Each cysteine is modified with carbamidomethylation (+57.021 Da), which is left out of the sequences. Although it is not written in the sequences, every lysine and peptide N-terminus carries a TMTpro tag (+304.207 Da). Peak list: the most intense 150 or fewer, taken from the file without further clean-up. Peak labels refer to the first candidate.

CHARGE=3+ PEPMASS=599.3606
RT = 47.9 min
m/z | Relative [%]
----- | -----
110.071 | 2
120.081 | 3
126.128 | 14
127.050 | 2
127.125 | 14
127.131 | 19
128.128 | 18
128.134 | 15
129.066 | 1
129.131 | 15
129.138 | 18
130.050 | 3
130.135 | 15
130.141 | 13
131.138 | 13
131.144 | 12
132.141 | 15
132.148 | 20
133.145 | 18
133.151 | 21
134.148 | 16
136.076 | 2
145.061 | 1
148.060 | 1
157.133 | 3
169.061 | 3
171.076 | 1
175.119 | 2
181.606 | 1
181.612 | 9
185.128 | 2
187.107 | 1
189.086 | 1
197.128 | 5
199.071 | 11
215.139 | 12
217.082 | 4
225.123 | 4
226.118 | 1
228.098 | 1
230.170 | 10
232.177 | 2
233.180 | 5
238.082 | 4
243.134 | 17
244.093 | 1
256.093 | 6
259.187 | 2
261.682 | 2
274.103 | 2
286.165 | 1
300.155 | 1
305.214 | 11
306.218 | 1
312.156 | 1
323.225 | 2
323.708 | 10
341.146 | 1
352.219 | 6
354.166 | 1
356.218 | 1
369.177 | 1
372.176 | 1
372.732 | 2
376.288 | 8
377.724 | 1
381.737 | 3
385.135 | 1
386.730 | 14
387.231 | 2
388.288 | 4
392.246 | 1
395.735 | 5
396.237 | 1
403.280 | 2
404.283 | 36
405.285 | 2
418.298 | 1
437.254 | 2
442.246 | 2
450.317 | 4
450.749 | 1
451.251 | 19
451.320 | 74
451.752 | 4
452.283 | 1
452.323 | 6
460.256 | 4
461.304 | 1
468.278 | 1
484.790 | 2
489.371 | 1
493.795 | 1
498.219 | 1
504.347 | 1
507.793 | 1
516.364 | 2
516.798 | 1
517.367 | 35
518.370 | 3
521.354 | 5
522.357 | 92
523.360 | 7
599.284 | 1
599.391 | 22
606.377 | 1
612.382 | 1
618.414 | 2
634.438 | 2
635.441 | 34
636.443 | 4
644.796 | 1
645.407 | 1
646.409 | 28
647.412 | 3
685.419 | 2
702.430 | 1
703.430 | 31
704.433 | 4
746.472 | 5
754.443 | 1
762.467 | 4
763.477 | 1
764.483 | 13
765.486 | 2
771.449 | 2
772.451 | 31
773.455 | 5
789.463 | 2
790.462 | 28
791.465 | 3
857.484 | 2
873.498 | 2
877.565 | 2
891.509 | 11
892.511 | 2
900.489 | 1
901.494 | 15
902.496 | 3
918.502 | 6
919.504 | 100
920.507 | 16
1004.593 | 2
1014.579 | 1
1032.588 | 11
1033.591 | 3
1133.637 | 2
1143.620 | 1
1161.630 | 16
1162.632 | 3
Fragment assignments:
  451.320 y1 +K
  522.357 y2 +A
  261.682 y2^2+
  635.441 y3 +L
  764.483 y4 +E
  877.565 y5 +L
  404.283 b1 +V
  517.367 b2 +L
  646.409 b3 +E
  703.430 b4 +G
  790.462 b5 +S
  919.504 b6 +E
  1032.588 b7 +L
  1161.630 b8 +E
  504.347 y2-H2O
  746.472 y4-H2O
  1133.637 y8-NH3
  685.419 b4-H2O
  772.451 b5-H2O
  901.494 b6-H2O
  1014.579 b7-H2O
  1143.620 b8-H2O
  376.288 a1
  489.371 a2
  618.414 a3
  762.467 a5
  891.509 a6
  1004.593 a7
  127.050 internal-GS-H2O
  145.061 internal-GS
  157.133 internal-LA-CO
  185.128 internal-LA
  189.086 internal-SE-CO
  199.071 internal-SE-H2O
  215.139 internal-LE-CO
  217.082 internal-SE
  225.123 internal-LE-H2O
  243.134 internal-LE
  256.093 internal-EGS-H2O
  274.103 internal-EGS
  300.155 internal-LEG
  354.166 internal-ELE-H2O
  356.218 internal-LEL
  372.176 internal-ELE
  305.214 tag ion
  126.128 reporter
  127.125 reporter
  127.131 reporter
  128.128 reporter
  128.134 reporter
  129.131 reporter
  129.138 reporter
  130.135 reporter
  130.141 reporter
  131.138 reporter
  131.144 reporter
  132.141 reporter
  132.148 reporter
  133.145 reporter
  133.151 reporter
  134.148 reporter
  306.218 tag ion isotope
  405.285 b1 isotope
  452.323 y1 isotope
  518.370 b2 isotope
  523.360 y2 isotope
  636.443 y3 isotope
  647.412 b3 isotope
  704.433 b4 isotope
  763.477 a5 isotope
  765.486 y4 isotope
  773.455 b5-H2O isotope
  791.465 b5 isotope
  892.511 a6 isotope
  902.496 b6-H2O isotope
  920.507 b6 isotope
  1033.591 b7 isotope
  1162.632 b8 isotope
Call: VLEGSELELAK
ID confidence: confident, 99%
Also possible: -
Mass error: +0.6 ppm | Explained intensity: 82% | Backbone bonds with an ion: 10 of 10 | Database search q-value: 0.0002 | Taxon: Homo sapiens | Measured neutral mass: 1795.060 Da | Residues whose order the peaks leave open: none

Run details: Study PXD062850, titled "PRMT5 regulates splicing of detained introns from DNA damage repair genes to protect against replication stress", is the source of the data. The sample originates from Homo sapiens. The sample: material: Merkel cell carcinoma cells. Digestion enzyme: trypsin. Which instrument and fragmentation? Orbitrap Eclipse and HCD.